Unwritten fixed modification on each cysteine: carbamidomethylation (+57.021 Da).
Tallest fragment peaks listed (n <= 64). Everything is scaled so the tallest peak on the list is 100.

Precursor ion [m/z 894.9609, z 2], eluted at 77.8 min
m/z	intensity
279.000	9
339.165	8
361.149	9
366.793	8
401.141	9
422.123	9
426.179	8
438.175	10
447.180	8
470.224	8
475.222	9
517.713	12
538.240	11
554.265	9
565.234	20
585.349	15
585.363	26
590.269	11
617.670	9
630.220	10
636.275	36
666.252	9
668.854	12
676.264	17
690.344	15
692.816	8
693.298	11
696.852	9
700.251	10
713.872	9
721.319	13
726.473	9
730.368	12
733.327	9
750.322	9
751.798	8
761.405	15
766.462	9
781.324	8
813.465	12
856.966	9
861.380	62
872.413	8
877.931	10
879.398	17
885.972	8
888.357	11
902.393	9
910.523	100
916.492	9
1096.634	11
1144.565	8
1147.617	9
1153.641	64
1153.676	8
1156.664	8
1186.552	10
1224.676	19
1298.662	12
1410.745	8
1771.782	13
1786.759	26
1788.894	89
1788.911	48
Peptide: YSQWAGSVPDLPEVIK (90%)
Modifications: none
Theoretical neutral mass: 1787.9094 Da
Error: -1.2 ppm
Explained intensity: 47%
Bond coverage: 7 of 15
Species: Bos taurus
Neutral mass: 1787.907 Da
Order not shown by the fragments: Y1-Q3, S7-V8, D10-L11, P12-K16
Peak labels: 361.149 b3-18, 565.234 b4, 585.363 y5, 636.275 b5, 676.264 b6-17, 693.298 b6, 761.405 y14-17^2+, 813.465 y7, 861.380 b8-18, 879.398 b8, 910.523 y8, 1096.634 y10, 1153.641 y11, 1186.552 b11-18, 1224.676 y12, 1410.745 y13, 1788.911 precursor

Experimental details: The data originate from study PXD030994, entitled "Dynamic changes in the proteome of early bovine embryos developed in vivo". In terms of species, the sample is from Bos taurus. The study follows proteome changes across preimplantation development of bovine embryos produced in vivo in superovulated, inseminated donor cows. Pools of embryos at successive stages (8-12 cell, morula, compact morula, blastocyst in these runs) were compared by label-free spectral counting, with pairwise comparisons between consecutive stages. Cleavage enzyme: trypsin. The spectra were recorded on timsTOF Pro.